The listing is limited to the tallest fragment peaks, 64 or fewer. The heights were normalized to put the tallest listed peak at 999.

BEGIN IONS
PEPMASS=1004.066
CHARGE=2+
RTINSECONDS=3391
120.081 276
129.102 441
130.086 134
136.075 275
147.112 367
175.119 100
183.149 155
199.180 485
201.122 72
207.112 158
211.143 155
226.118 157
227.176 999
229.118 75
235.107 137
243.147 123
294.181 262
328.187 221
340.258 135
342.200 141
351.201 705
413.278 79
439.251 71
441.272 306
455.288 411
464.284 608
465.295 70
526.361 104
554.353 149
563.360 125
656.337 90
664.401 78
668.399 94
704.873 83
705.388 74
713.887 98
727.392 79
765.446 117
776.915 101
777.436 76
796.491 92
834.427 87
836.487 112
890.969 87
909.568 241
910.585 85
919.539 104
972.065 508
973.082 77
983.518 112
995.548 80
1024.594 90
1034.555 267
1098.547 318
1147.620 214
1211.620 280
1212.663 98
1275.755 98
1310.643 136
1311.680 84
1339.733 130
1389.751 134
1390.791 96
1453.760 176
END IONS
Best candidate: ILIDVNKIDM[Oxidation]ATTVLGFK (0.99)
Monoisotopic mass: 2006.1122 Da; Bonds covered: 16 of 17; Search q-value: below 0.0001; Order not shown by the fragments: none
Fragment matches:
mz,ion
120.08,imm. F
129.10,y1-H2O
130.09,y1-NH3
147.11,y1
199.18,a2
201.12,internal-TV
227.18,b2
229.12,internal-ID
294.18,y2
328.19,internal-IDV
340.26,b3
342.20,internal-LID
351.20,y3
441.27,internal-LIDV
455.29,b4
464.28,y4
526.36,a5
554.35,b5
563.36,y5
664.40,y6
668.40,b6
713.89,b13-H2O++
727.39,y13++
765.45,y7
776.92,y14++
796.49,b7
834.43,y15++
836.49,y8
890.97,y16++
909.57,b8
972.07,prec-CH4SO++
983.52,y9
995.55,prec-NH3++
1024.59,b9
1034.56,y10-CH4SO
1098.55,y10
1211.62,y11
1339.73,y12
1453.76,y13

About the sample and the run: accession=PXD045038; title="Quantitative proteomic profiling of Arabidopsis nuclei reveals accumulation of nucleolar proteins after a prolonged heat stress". Biological source: Arabidopsis thaliana. Experimental condition: strain: Col-0; material: seedling nuclei; time: 15-day-old seedlings; medium: MS medium with 1% sucrose; extract: nuclear protein extract. Protease for the digest: trypsin. Instrument used: Q Exactive Plus.